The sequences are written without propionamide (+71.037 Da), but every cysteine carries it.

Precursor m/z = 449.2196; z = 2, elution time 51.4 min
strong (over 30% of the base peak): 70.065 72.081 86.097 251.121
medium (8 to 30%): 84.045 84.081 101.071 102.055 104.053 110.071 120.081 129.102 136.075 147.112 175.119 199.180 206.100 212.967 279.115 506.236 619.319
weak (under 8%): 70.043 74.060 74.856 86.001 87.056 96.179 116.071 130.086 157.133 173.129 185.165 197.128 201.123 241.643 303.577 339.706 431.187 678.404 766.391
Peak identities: 175.119 = y1 +R; 506.236 = y4 +AME; 619.319 = y5 +L; 766.391 = y6 +F; 279.115 = b2 +MF; 251.121 = a2; 84.045 = immonium E-H2O; 86.097 = immonium L/I; 102.055 = immonium E; 104.053 = immonium M; 120.081 = immonium F
Sequence: MFLAMER, probable
Modifications: none
Elemental formula: C39H64N10O10S2
Mass error: -0.2 ppm
Matched intensity: 52%
Bond coverage: 4 of 6
Protein match: sphingosine kinase (SPHK2, A0A3Q1MLS8)
Residues: 590-596
Precursor neutral mass: 896.425 Da
Residues whose order the peaks leave open: A4-E6

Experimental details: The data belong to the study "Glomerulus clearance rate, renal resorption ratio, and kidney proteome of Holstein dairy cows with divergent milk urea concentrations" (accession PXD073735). Taxonomy: Bos taurus. Sample details: strain: German Holstein; material: kidney cortex and medulla; medium: total mixed ration, 15% crude protein. Protease used: trypsin. MS instrument: Q Exactive HF.